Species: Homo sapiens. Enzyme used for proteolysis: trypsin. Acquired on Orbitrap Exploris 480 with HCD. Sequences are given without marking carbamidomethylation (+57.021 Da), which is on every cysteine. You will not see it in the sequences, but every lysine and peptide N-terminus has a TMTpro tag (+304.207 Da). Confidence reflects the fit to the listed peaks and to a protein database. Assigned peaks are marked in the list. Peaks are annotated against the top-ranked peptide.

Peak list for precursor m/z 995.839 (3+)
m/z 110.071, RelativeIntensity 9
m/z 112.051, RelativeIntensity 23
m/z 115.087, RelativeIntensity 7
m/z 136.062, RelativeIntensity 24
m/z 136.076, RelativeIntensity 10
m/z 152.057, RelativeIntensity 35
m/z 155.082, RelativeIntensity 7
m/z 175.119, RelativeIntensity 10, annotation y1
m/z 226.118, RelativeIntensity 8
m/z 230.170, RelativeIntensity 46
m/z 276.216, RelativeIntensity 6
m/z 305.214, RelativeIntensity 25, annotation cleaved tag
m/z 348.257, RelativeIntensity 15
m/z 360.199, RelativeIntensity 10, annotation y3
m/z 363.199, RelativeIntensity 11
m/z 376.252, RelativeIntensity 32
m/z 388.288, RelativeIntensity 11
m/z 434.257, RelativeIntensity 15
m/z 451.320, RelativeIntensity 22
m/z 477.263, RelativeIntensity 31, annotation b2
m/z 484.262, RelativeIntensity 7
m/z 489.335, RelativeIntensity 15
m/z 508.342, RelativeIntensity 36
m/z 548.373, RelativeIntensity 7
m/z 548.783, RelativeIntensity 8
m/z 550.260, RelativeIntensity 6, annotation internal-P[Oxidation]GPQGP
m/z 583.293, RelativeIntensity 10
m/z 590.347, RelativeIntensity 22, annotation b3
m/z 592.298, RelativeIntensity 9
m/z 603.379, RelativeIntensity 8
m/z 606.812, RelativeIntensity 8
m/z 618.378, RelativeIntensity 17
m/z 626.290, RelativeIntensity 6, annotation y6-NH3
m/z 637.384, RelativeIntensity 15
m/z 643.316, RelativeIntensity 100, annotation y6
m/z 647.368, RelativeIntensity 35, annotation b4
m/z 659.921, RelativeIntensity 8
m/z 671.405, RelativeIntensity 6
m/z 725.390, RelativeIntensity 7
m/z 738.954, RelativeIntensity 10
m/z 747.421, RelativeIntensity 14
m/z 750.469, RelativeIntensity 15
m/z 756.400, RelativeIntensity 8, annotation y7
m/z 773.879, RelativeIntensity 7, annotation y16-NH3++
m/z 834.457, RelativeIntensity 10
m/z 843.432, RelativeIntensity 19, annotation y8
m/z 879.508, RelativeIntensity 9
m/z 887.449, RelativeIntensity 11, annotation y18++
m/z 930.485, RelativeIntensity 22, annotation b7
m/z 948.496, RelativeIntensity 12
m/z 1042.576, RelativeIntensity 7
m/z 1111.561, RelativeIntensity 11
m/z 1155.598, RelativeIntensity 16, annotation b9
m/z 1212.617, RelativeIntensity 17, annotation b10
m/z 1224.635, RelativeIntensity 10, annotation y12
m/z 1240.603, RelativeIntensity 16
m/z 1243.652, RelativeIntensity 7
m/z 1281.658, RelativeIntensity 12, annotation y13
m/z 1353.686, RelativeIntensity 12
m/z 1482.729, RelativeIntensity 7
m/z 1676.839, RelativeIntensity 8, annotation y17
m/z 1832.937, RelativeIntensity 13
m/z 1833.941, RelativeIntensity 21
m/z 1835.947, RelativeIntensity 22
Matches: {"GDIGP[Oxidation]P[Oxidation]GPQGPP[Oxidation]GPQGPNGLSIPGEQGR": 0.65}